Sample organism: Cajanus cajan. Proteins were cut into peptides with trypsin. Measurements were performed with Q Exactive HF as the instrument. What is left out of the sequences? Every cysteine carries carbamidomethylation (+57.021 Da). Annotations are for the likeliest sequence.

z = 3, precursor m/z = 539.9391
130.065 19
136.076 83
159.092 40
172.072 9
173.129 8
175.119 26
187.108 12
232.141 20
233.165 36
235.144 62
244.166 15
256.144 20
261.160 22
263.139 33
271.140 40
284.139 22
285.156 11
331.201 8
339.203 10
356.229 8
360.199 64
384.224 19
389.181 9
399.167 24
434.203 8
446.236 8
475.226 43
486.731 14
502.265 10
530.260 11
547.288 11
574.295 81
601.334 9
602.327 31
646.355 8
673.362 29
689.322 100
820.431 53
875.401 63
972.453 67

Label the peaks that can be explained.
175.12 y1+, 360.20 y3+, 475.23 y4+, 574.30 y5+, 689.32 y6+, 875.40 y7+, 972.45 y8+, 486.73 y8++, 263.14 b2+, 646.36 b6+, 235.14 a2+, 172.07 int(GN), 256.14 int(PW-CO), 271.14 int(VGN), 284.14 int(PW), 285.16 int(GNL), 384.22 int(VGNL), 399.17 int(PWD), 434.20 int(YVGN), 136.08 immonium Y, 159.09 immonium W

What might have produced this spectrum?
VYVGNLPWDVDNAR
Estimated confidence: 0.99
Likely interfering peptide: FLFAGVVDGR/2 at m/z 540.80, with 232.14 y2+, 261.16 b2+, 446.24 y4+, 602.33 y6+, 673.36 y7+, 820.43 y8+